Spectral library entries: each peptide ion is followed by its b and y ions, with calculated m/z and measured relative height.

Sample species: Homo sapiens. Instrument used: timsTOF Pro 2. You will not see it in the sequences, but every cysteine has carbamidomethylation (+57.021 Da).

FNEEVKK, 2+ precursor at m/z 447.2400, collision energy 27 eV
262.119 | 64 <b2+> / 275.208 | 52 <y2+> / 374.276 | 17 <y3+>
391.161 | 43 <b3+> / 503.319 | 41 <y4+> / 520.204 | 37 <b4+>
632.361 | 100 <y5+> / 746.404 | 32 <y6+>

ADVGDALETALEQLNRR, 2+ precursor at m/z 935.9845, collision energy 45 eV
458.188 | 100 <b5+> / 529.225 | 66 <b6+> / 642.309 | 71 <b7+>
815.448 | 24 <y6+> / 928.532 | 90 <y7+> / 999.569 | 24 <y8+>
1185.563 | 49 <b12+>

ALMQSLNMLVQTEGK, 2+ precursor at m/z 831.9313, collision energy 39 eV
316.169 | 49 <b3+> / 333.177 | 74 <y3+> / 434.225 | 86 <y4+>
444.228 | 100 <b4+> / 531.260 | 66 <b5+> / 562.283 | 97 <y5+>
661.352 | 37 <y6+> / 774.436 | 82 <y7+> / 889.427 | 33 <b8+>
905.476 | 31 <y8+> / 1002.511 | 12 <b9+> / 1019.519 | 68 <y9+>
1101.579 | 30 <b10+> / 1132.603 | 25 <y10+> / 1219.635 | 23 <y11+>
1330.686 | 65 <b12+> / 1347.694 | 34 <y12+> / 1478.734 | 11 <y13+>

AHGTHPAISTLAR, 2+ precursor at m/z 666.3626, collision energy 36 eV
266.125 | 60 <b3+> / 367.172 | 44 <b4+> / 460.288 | 9 <y4+>
504.231 | 36 <b5+> / 547.320 | 63 <y5+> / 660.404 | 32 <y6+>
672.321 | 50 <b7+> / 731.441 | 60 <y7+> / 785.405 | 30 <b8+>
828.494 | 100 <y8+> / 965.553 | 65 <y9+> / 973.485 | 37 <b10+>
1066.600 | 43 <y10+> / 1086.569 | 47 <b11+> / 1123.622 | 48 <y11+>
1157.606 | 27 <b12+>

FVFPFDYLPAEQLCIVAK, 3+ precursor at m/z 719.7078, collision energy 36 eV
317.218 | 83 <y3+> / 430.302 | 70 <y4+> / 564.808 | 30 <y10++>
590.333 | 79 <y5+> / 638.334 | 30 <b5+> / 703.417 | 15 <y6+>
831.476 | 100 <y7+> / 916.424 | 42 <b7+> / 955.990 | 96 <y16++>
960.518 | 72 <y8+> / 1029.508 | 35 <b8+> / 1128.608 | 54 <y10+>
1241.692 | 75 <y11+> / 1404.755 | 14 <y12+>

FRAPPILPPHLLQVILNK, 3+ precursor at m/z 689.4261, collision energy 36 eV
261.156 | 57 <y2+> / 304.177 | 24 <b2+> / 341.705 | 62 <b6++>
374.240 | 22 <y3+> / 375.214 | 10 <b3+> / 446.774 | 61 <b8++>
472.267 | 77 <b4+> / 495.300 | 67 <b9++> / 563.830 | 81 <b10++>
586.392 | 69 <y5+> / 587.869 | 86 <y10++> / 620.372 | 90 <b11++>
636.395 | 76 <y11++> / 676.914 | 100 <b12++> / 682.404 | 47 <b6+>
714.451 | 29 <y6+> / 740.943 | 73 <b13++> / 790.477 | 40 <b14++>
795.488 | 74 <b7+> / 798.006 | 28 <y14++> / 847.019 | 66 <b15++>
940.619 | 47 <y8+> / 1077.678 | 45 <y9+> / 1126.652 | 24 <b10+>
1174.731 | 37 <y10+> / 1239.736 | 11 <b11+> / 1271.783 | 10 <y11+>

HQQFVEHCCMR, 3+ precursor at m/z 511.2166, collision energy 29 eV
541.252 | 68 <b4+> / 626.221 | 95 <y4+> / 697.792 | 100 <y10++>
892.322 | 68 <y6+> / 991.391 | 20 <y7+> / 1226.483 | 18 <b9+>

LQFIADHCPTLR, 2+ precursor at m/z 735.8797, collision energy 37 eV
242.150 | 16 <b2+> / 389.218 | 100 <b3+> / 486.303 | 83 <y4+>
502.302 | 14 <b4+> / 646.334 | 32 <y5+> / 688.366 | 7 <b6+>
783.393 | 55 <y6+> / 825.425 | 33 <b7+> / 898.420 | 40 <y7+>
969.457 | 44 <y8+> / 985.456 | 16 <b8+> / 1082.509 | 35 <b9+>
1082.541 | 14 <y9+> / 1229.609 | 16 <y10+> / 1296.641 | 8 <b11+>

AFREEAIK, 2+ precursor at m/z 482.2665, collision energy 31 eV
219.113 | 16 <b2+> / 260.197 | 21 <y2+> / 331.234 | 19 <y3+>
375.214 | 11 <b3+> / 460.277 | 7 <y4+> / 504.257 | 14 <b4+>
589.319 | 7 <y5+> / 633.299 | 100 <b5+> / 704.336 | 62 <b6+>
745.420 | 15 <y6+> / 817.420 | 17 <b7+> / 892.489 | 11 <y7+>

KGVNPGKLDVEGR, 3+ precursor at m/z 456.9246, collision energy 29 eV
361.183 | 29 <y3+> / 399.235 | 94 <b4+> / 408.732 | 100 <y7++>
460.251 | 64 <y4+> / 485.769 | 41 <y9++> / 496.288 | 28 <b5+>
553.309 | 41 <b6+> / 575.278 | 46 <y5+> / 688.362 | 64 <y6+>
816.457 | 38 <y7+> / 873.479 | 25 <y8+> / 970.532 | 28 <y9+>

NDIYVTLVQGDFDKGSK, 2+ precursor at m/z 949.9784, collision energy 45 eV
291.166 | 64 <y3+> / 343.161 | 68 <b3+> / 506.225 | 85 <b4+>
605.293 | 100 <b5+> / 681.357 | 14 <y6+> / 706.341 | 91 <b6+>
796.384 | 33 <y7+> / 819.425 | 43 <b7+> / 853.405 | 68 <y8+>
918.493 | 59 <b8+> / 981.464 | 14 <y9+> / 1080.532 | 74 <y10+>
1193.616 | 32 <y11+> / 1294.664 | 62 <y12+> / 1393.732 | 16 <y13+>
1556.796 | 29 <y14+>

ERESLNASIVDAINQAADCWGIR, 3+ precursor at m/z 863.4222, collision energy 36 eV
288.203 | 56 <y2+> / 345.224 | 42 <y3+> / 400.698 | 39 <b7++>
439.203 | 60 <y7++> / 444.215 | 42 <b8++> / 474.721 | 27 <y8++>
500.757 | 22 <b9++> / 502.226 | 42 <b4+> / 531.304 | 58 <y4+>
538.751 | 22 <y9++> / 550.291 | 36 <b10++> / 595.772 | 69 <y10++>
607.804 | 46 <b11++> / 615.310 | 9 <b5+> / 643.323 | 21 <b12++>
652.314 | 45 <y11++> / 691.334 | 67 <y5+> / 699.865 | 42 <b13++>
729.353 | 45 <b6+> / 800.390 | 48 <b7+> / 806.361 | 31 <y6+>
820.916 | 35 <b15++> / 856.434 | 56 <b16++> / 877.398 | 24 <y7+>
887.422 | 9 <b8+> / 948.436 | 100 <y8+> / 949.466 | 21 <b18++>
1000.506 | 61 <b9+> / 1076.494 | 12 <y9+> / 1099.574 | 9 <b10+>
1190.537 | 84 <y10+> / 1207.574 | 12 <b22++> / 1214.601 | 9 <b11+>
1285.638 | 53 <b12+> / 1303.621 | 12 <y11+> / 1374.658 | 9 <y12+>
1398.722 | 21 <b13+> / 1489.685 | 58 <y13+> / 1512.765 | 9 <b14+>
1588.754 | 19 <y14+>

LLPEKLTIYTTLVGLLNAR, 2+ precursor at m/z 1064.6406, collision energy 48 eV
473.283 | 62 <y4+> / 581.366 | 42 <b5+> / 643.389 | 48 <y6+>
694.450 | 14 <b6+> / 742.457 | 15 <y7+> / 795.497 | 14 <b7+>
855.541 | 15 <y8+> / 908.582 | 14 <b8+> / 956.589 | 70 <y9+>
1057.636 | 100 <y10+> / 1071.645 | 37 <b9+> / 1220.700 | 64 <y11+>
1333.784 | 14 <y12+> / 1386.824 | 27 <b12+> / 1434.832 | 64 <y13+>
1655.998 | 15 <b15+>

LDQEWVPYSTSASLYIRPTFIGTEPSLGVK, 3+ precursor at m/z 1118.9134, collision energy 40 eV
600.372 | 100 <y6+> / 672.299 | 74 <b5+> / 771.367 | 60 <b6+>
1068.589 | 56 <y20++> / 1292.687 | 45 <y24++> / 1342.221 | 34 <y25++>